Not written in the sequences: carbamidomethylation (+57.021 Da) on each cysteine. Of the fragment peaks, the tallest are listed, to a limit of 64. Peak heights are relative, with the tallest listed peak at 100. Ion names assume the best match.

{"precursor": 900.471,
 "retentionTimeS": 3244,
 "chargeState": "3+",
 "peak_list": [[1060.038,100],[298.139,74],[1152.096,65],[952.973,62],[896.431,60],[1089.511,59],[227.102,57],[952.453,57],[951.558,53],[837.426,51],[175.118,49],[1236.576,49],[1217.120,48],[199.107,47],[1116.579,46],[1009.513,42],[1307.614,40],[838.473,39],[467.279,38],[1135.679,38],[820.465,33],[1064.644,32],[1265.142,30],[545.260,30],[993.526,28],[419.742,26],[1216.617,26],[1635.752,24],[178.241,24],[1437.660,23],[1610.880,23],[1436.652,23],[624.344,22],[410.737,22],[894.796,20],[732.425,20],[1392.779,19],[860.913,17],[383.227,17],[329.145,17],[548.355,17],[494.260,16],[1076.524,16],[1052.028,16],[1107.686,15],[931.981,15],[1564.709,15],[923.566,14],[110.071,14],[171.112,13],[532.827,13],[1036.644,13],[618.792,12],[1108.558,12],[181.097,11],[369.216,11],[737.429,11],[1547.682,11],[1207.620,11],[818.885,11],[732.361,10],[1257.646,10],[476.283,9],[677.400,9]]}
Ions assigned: 1060.04 y17++ | 298.14 APE internal | 1152.10 y19++ | 952.97 y15++ | 896.43 y14++ | 175.12 y1 | 1217.12 y20++ 13C | 1116.58 y18++ | 1009.51 y16++ | 1265.14 y21++ | 993.53 y7 | 1216.62 y20++ | 894.80 parent-NH3+++ | 860.91 y13++ | 329.15 AQE internal | 110.07 imm(H) | 171.11 b2 | 1108.56 y8 | 1207.62 y20-H2O++ | 732.36 y11++
Candidates, best first:
1) VAPEALTLLAQEAFHDCEFLLRR	99%
Chemical formula: C121H191N33O35S
Calculated mass: 2698.3901 Da
Bond coverage: 13 of 22
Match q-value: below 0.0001
Neutral mass: 2698.391 Da
Residues the ladder does not order: V1-A2, Q11-E12, A13-H15, C17-R22

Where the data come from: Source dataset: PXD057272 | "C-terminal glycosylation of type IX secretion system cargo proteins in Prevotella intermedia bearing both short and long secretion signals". Sample origin: Prevotella intermedia ATCC 25611 = DSM 20706. Sample details: strain: ATCC 25611; medium: brain-heart infusion and tryptic soy broth with hemin, vitamin K and cysteine; time: 24 h growth. The proteins had been digested by trypsin. The mass spectrometer used for acquisition was Orbitrap Fusion Lumos.